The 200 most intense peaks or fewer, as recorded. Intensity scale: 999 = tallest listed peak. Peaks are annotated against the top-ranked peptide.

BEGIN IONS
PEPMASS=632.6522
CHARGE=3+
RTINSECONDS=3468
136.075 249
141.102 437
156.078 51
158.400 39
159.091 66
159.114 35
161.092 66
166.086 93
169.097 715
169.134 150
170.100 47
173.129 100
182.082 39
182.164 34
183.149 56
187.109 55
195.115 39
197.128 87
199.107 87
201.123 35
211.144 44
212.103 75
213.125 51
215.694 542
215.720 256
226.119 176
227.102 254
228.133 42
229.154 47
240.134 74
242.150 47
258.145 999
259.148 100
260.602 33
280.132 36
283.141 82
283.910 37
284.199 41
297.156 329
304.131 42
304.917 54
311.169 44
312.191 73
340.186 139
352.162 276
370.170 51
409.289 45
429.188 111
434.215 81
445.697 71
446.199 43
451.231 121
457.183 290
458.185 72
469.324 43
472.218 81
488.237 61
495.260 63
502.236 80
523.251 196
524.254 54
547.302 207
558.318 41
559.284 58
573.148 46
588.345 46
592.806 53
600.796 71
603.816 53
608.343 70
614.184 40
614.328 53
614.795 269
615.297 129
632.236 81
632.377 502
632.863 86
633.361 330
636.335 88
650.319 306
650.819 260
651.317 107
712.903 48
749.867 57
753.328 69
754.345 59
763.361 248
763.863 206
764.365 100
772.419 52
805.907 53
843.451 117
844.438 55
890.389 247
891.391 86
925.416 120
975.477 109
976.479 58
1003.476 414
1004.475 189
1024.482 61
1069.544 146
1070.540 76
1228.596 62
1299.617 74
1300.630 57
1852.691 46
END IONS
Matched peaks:
m/z 161.092: y2
m/z 258.145: y3
m/z 636.335: y13^2
m/z 457.183: b4
m/z 753.328: b8
m/z 890.389: b9
m/z 445.697: b9^2
m/z 1003.476: b10
m/z 502.236: b10^2
m/z 1228.596: b12
m/z 614.795: b12^2
m/z 1299.617: b13
m/z 650.319: b13^2
m/z 763.361: b15^2
m/z 240.134: y3-H2O
m/z 304.131: b6-H2O^2
m/z 754.345: b15-H2O^2
m/z 429.188: a4
m/z 975.477: a10
m/z 226.119: int(PAG)
m/z 297.156: int(PQA)
m/z 340.186: int(PEI)
m/z 434.215: int(PAGAH)
m/z 523.251: int(PQAPE)
m/z 547.302: int(PAGAHL)
m/z 259.148: y3 M+1
m/z 446.199: b9^2 M+1
m/z 458.185: b4 M+1
m/z 524.254: int(PQAPE) M+1
m/z 615.297: b12^2 M+1
m/z 650.819: b13^2 M+1
m/z 651.317: b13^2 M+2
m/z 763.863: b15^2 M+1
m/z 764.365: b15^2 M+2
m/z 891.391: b9 M+1
m/z 976.479: a10 M+1
m/z 1004.475: b10 M+1
m/z 1300.630: b13 M+1
Leading candidate: DGFHPAGAHLPQAPEIPAA
Estimated confidence: 0.99
Molecular formula: C86H126N24O25
Explained intensity: 46%
Backbone bonds with an ion: 10 of 18
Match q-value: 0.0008
From protein: Uncharacterized protein (HERILL_LOCUS5467, A0A7R8ULW8)
Stretches of unproven order: D1-H4, P5-A6, G7-A8, P11-Q12, P14-E15

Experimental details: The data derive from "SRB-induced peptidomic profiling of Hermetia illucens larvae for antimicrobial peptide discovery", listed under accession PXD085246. Organism: Hermetia illucens. Sample details: material: whole larvae; time: fifth-instar larvae, 24 h after challenge; treatment: untreated control; extract: 8 M urea lysate, ultrafiltration filtrate (peptides). The peptides were analyzed without enzymatic digestion. Acquisition details: instrument Q Exactive HF-X, fragmentation HCD.